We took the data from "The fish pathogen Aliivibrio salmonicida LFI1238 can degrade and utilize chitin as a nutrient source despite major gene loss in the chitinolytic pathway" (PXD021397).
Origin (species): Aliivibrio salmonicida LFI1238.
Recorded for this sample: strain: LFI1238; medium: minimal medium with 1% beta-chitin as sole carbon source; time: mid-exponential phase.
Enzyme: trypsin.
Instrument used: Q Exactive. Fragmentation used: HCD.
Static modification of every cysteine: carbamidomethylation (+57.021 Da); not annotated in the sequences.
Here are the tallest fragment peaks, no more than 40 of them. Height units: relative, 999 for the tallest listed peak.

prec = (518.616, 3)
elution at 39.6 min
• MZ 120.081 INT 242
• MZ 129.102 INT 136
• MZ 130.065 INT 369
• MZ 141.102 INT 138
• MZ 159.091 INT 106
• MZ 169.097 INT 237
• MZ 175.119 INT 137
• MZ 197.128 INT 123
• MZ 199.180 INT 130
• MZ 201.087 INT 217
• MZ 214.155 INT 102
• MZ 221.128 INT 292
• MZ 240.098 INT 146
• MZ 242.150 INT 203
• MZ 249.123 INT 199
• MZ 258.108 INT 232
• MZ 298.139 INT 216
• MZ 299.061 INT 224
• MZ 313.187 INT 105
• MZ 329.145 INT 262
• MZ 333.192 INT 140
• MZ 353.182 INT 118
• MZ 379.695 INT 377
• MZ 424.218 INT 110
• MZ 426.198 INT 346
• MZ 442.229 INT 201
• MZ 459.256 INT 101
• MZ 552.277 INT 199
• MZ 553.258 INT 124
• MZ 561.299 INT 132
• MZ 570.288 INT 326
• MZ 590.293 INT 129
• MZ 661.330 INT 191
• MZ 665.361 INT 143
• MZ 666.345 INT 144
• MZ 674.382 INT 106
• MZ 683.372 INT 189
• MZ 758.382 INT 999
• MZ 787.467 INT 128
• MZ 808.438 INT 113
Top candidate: QLAEQLLPAEQWK [firm]
Modified residues: none
Elemental formula: C71H112N18O21
Intensity explained: 70%
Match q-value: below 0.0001
Fragment annotation:
- 129.102: y1-H2O
- 141.102: internal PA-CO
- 159.091: W immonium
- 169.097: internal PA
- 201.087: internal AE
- 214.155: a2
- 240.098: internal EQ-H2O
- 242.150: b2
- 258.108: internal EQ
- 298.139: internal PAE
- 313.187: b3
- 329.145: internal AEQ
- 333.192: y2
- 379.695: y6++
- 424.218: b4-H2O
- 426.198: internal PAEQ
- 442.229: b4
- 552.277: b5-H2O
- 553.258: b5-NH3
- 570.288: b5
- 590.293: y4
- 661.330: y5
- 665.361: b6-H2O
- 666.345: b6-NH3
- 683.372: b6
- 758.382: y6